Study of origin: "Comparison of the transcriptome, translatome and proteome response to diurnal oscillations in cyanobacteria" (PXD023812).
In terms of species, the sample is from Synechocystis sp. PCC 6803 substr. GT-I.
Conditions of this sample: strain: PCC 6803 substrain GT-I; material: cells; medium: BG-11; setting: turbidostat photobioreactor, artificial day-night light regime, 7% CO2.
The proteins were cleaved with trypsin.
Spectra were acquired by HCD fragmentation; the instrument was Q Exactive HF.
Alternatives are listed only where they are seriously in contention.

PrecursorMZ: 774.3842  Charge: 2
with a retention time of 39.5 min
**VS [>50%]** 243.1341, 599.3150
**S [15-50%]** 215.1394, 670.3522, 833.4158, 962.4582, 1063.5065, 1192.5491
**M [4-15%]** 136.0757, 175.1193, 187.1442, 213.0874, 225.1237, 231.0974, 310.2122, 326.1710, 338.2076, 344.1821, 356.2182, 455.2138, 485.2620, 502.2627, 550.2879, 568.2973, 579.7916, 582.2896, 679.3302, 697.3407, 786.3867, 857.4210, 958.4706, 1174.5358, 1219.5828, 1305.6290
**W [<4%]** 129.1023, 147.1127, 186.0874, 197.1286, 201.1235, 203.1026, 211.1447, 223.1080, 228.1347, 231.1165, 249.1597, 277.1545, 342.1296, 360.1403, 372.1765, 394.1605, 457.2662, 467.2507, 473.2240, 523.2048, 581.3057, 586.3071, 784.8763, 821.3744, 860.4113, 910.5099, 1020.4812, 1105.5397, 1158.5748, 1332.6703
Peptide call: ELLETEYAPPTER
Estimated probability: 99%
Mods: none; Elemental formula: C68H106N16O25; Mass error: +1.5 ppm; Share of listed intensity explained: 81%; Source protein: Diadenylate cyclase (dacA, Q55483); Species: Synechocystis sp.; Residues the ladder does not order: E1-L2, P10-E12
Fragment ions: Y immonium at 136.0757 | y1 at 175.1193 | int ET-CO at 203.1026 | int ET-H2O at 213.0874 | a2 at 215.1394 | b2-H2O at 225.1237 | int ET at 231.0974 | b2 at 243.1341 | int LET-H2O at 326.1710 | b3-H2O at 338.2076 | int ETE-H2O at 342.1296 | int LET at 344.1821 | b3 at 356.2182 | int ETE at 360.1403 | int TEY at 394.1605 | a4 at 457.2662 | b4-H2O at 467.2507 | y8-NH3++ at 473.2240 | b4 at 485.2620 | y4 at 502.2627 | int ETEY at 523.2048 | b5-H2O at 568.2973 | y5-H2O at 581.3057 | y5-NH3 at 582.2896 | b5 at 586.3071 | y5 at 599.3150 | y6 at 670.3522 | b6-H2O at 697.3407 | y7 at 833.4158 | b7-H2O at 860.4113 | y8 at 962.4582 | y9 at 1063.5065 | y10-H2O at 1174.5358 | y10 at 1192.5491 | y11 at 1305.6290